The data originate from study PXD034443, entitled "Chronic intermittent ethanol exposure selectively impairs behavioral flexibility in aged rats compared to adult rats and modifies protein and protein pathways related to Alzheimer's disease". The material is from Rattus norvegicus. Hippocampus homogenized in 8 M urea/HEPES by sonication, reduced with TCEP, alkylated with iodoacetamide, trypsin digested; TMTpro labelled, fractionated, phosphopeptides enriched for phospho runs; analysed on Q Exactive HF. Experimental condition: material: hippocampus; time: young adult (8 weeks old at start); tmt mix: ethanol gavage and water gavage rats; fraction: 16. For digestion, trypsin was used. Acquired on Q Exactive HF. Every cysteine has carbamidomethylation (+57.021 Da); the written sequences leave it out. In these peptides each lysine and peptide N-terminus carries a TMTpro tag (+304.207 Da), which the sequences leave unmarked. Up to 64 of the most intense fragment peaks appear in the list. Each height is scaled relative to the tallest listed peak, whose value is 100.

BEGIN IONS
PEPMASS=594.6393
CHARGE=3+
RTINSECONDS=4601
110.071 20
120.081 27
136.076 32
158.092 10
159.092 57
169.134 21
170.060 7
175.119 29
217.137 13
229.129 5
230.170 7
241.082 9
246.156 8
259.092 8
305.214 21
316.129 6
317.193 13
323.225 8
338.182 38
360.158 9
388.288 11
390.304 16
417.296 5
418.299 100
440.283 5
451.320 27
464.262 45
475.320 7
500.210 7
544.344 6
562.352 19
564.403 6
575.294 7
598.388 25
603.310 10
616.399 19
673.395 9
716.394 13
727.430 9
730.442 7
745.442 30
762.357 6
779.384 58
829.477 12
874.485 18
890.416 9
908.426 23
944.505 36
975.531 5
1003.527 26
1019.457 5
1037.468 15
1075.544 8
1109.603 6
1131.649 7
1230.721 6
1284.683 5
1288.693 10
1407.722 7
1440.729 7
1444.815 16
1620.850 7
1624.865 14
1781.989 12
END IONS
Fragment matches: y1 175.12 | y2 246.16 | y3 317.19 | y4 464.26 | y6 779.38 | y7 908.43 | y8 1037.47 | b1 418.30 | b3 616.40 | b4 745.44 | b5 874.49 | b6 1003.53 | y1-NH3 158.09 | y2-NH3 229.13 | y5-H2O 575.29 | y6-NH3 762.36 | y7-H2O 890.42 | y8-H2O 1019.46 | b3-H2O 598.39 | b4-H2O 727.43 | a1 390.30 | a6 975.53 | internal-EE-H2O 241.08 | internal-EE 259.09 | internal-EW 316.13 | Imm-F 120.08 | Imm-W 159.09 | tag ion 305.21
Proposed peptide: LPTEEEWEFAAR - near certain, 99%
PTMs: only the fixed ones | Formula: C75[13C]7H121N17[15N]2O25 | Monoisotopic mass: 1780.8957 Da | Precursor mass error: +0.2 ppm | Explained intensity: 58% | Backbone bonds with an ion: 9 of 11 | From protein: Inactive C-alpha-formylglycine-generating enzyme 2 (Sumf2, A6J0P7) | Protein positions: 169-180 | Organism: Rattus norvegicus